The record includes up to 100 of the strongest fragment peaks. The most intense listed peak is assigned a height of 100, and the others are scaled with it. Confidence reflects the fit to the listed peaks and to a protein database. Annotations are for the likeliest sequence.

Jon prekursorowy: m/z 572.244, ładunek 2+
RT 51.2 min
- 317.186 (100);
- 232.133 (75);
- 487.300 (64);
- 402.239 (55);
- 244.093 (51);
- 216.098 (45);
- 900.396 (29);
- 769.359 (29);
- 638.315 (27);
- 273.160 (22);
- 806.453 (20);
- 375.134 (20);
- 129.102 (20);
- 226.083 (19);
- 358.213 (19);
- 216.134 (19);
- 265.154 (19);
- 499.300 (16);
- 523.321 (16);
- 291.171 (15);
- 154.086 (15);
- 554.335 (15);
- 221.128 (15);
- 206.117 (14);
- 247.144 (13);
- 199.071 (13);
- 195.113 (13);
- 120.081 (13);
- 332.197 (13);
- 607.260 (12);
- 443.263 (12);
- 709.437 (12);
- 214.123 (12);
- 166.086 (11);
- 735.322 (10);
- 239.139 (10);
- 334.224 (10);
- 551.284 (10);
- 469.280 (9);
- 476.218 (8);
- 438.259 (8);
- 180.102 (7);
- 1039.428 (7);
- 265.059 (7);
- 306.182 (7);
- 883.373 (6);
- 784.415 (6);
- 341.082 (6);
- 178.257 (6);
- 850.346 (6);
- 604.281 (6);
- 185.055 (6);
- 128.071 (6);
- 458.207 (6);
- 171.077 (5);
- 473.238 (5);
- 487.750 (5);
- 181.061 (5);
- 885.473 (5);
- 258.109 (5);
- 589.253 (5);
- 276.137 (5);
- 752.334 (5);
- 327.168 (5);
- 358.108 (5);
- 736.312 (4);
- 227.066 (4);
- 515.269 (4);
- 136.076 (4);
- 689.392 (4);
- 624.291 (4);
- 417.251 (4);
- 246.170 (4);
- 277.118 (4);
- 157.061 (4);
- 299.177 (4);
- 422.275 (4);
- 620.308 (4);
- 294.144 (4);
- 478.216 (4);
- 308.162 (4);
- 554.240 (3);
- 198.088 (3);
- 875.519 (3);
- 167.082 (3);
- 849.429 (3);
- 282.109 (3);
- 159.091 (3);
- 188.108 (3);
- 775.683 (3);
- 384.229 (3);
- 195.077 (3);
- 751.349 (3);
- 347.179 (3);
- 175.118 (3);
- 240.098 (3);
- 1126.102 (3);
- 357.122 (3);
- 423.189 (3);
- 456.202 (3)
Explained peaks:
166.086: y1 +F
294.144: y2 +Q
423.189: y3 +E
551.284: y4 +K
638.315: y5 +S
769.359: y6 +M
900.396: y7 +M
244.093: b2 +NE
375.134: b3 +M
850.346: b7
276.137: y2-18
277.118: y2-17
620.308: y5-18
751.349: y6-18
752.334: y6-17
883.373: y7-17
226.083: b2-18
227.066: b2-17
357.122: b3-18
358.108: b3-17
216.098: a2
473.238: internal-SKEQ
476.218: internal-MSKE
478.216: internal-MMSK
120.081: imm(F)
What it could be:
1. NEMMSKEQF, almost certain, 99%
Modified residues: none | Molecular formula: C47H74N12O17S2 | From protein: Nuclear factor erythroid 2-related factor 2 (NFE2L2, Q16236)

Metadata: The sample derives from Homo sapiens. The sample: clinical group: acute myeloid leukemia; extract: HLA-bound peptides (immunoprecipitation). The samples were not digested with a protease. The experiment used HCD for fragmentation.